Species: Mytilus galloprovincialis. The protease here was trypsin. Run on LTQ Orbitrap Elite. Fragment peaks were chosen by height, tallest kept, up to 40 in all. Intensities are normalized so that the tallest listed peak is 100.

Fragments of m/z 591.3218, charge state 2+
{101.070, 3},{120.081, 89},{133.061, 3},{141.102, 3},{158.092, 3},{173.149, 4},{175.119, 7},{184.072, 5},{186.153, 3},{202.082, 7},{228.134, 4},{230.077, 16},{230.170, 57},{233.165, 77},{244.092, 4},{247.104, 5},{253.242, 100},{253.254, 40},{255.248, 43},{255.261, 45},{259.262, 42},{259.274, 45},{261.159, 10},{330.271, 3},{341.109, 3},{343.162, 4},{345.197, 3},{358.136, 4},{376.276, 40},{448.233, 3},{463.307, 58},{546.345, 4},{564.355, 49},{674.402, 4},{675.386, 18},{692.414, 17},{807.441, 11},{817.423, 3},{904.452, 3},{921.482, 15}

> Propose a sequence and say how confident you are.
FINDQTSK(tmt) - 0.99

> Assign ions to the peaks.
[(120.081, "immonium F"), (233.165, "a2"), (463.307, "y2"), (230.170, "intact tag"), (564.355, "y3"), (376.276, "y1"), (675.386, "y4-NH3"), (692.414, "y4"), (230.077, "int(ND)"), (921.482, "y6"), (807.441, "y5"), (261.159, "b2"), (202.082, "int(ND-CO)"), (244.092, "int(DQ)"), (674.402, "y4-H2O"), (546.345, "y3-H2O"), (228.134, "int(IN)"), (343.162, "int(IND)"), (358.136, "int(NDQ)"), (101.070, "immonium Q"), (904.452, "y6-NH3")]

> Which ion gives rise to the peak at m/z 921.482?
m/z 921.482 is y6: the last 6 residues (NDQTSK), charge 1+.

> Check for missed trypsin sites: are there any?
None were missed.

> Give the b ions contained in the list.
b2.

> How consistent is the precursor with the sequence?
The calculated m/z comes out at 591.3218, for an error of 0.0 ppm.